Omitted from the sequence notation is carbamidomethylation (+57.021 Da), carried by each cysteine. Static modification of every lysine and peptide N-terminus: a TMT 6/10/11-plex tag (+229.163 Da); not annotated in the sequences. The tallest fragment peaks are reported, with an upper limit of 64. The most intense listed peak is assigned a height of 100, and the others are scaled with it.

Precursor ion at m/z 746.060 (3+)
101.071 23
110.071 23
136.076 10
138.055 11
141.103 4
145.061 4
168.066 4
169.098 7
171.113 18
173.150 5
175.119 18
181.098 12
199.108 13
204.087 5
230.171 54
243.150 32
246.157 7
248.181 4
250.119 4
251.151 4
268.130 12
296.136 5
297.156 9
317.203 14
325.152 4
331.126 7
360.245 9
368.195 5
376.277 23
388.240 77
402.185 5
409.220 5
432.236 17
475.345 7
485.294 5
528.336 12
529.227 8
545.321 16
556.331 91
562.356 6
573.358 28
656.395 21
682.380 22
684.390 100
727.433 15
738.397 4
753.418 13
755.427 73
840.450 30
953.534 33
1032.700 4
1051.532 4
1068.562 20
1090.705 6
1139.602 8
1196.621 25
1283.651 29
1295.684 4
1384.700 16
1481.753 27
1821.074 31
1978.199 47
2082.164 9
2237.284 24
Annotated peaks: 175.119 y1, 246.157 y2, 432.236 y3, 545.321 y4, 682.380 y5, 753.418 y6, 840.450 y7, 1068.562 y9, 1139.602 y10, 1196.621 y11, 1384.700 y13, 1481.753 y14, 317.203 b1, 388.240 b2, 485.294 b3, 556.331 b4, 684.390 b5, 755.427 b6, 953.534 b8, 1283.651 b12, 1051.532 y9-17, 738.397 b6-17, 360.245 a2, 528.336 a4, 656.395 a5, 727.433 a6, 141.103 internal AP-28, 145.061 internal SG, 169.098 internal AP, 171.113 internal PT-28, 181.098 internal PT-18, 199.108 internal PT, 251.151 internal HL, 296.136 internal SAH, 297.156 internal PAQ, 331.126 internal SGAD, 368.195 internal APAQ, 409.220 internal LSAH, 529.227 internal PTSGAD, 101.071 immonium Q, 110.071 immonium H, 230.171 cleaved tag
Top candidate: SAPAQAPTSGADLSAHLWAR
Confidence in the match: confident
Molecular formula: C95[13C]4H155N28[15N]O30
Calculated monoisotopic mass: 2235.1599 Da
Explained intensity: 76%
Bonds covered: 19 of 19
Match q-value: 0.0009
Protein match: Isoform 2 of 5'-nucleotidase domain-containing protein 2 (NT5DC2, Q9H857-2)
Protein's organism: Homo sapiens
Stretches of unproven order: none

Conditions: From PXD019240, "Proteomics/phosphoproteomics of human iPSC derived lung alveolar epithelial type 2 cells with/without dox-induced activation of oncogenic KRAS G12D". The sample originates from Homo sapiens. Conditions of this sample: strain: iPSC line with NKX2-1 GFP and SFTPC tdTomato reporters; material: iPSC-derived alveolar epithelial type 2 cells; genotype: doxycycline-inducible KRAS G12D in AAVS1; extract: whole proteome; tmt mix: doxycycline vs vehicle. The protein sample was treated with trypsin for digestion. Acquired on Q Exactive HF-X. The peak lists were processed by MaxQuant, which moves fragments of known charge to their 1+ m/z.